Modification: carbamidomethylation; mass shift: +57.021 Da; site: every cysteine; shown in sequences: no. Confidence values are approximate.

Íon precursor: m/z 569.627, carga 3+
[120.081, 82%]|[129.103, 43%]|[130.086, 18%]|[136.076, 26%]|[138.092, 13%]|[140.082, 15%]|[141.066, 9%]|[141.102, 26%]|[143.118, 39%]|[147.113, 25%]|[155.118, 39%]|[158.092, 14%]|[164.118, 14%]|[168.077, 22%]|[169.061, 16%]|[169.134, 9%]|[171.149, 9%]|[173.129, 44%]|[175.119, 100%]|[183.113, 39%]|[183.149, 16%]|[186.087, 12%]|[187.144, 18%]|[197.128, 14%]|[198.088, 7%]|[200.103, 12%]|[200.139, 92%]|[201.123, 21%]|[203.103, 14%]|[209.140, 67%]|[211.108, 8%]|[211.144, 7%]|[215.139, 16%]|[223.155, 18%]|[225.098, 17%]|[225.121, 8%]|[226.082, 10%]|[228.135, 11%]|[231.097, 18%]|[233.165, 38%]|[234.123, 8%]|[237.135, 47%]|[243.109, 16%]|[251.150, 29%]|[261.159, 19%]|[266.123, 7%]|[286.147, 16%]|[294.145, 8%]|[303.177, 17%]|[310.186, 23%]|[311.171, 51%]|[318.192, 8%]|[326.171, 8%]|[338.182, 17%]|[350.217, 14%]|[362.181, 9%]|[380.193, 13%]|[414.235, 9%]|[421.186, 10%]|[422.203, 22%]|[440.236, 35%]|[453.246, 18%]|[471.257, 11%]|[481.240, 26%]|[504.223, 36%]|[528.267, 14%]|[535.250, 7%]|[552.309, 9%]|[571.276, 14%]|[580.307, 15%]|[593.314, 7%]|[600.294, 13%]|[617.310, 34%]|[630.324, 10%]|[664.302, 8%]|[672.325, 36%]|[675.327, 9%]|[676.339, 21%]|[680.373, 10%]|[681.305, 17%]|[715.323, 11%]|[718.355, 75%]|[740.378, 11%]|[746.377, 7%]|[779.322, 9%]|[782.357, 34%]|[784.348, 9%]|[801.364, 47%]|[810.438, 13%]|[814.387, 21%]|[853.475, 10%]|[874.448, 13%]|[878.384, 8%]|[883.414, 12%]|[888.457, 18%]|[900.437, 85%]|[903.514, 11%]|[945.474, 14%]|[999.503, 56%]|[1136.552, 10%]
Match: NLTELHVVETMHQR
Probability: 99%
Could also be: none
Modified residues: none
Bonds covered: 10 of 13
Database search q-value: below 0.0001
Taxon: Proteus mirabilis
Observed mass: 1705.859 Da
Residues whose order the peaks leave open: N1-L2, T3-L5
Annotated peaks:
- y(1)-NH3, 158.092
- y(1), 175.119
- a(2), 200.139
- b(2)-NH3, 211.108
- b(2), 228.135
- y(2), 303.177
- b(3)-H2O, 311.171
- int(LHV), 350.217
- int(ELH-H2O), 362.181
- int(ELH), 380.193
- y(3), 440.236
- int(TELH), 481.240
- y(4), 571.276
- y(5), 672.325
- y(12)²⁺, 740.378
- y(6)-NH3, 784.348
- y(6), 801.364
- y(7)-NH3, 883.414
- y(7), 900.437
- y(8), 999.503
- y(9), 1136.552

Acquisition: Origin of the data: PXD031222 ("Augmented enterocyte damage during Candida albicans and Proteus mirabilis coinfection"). Species listed for the study: Candida albicans and Proteus mirabilis HI4320. Protease: trypsin. Measurements were performed with Q Exactive HF as the instrument.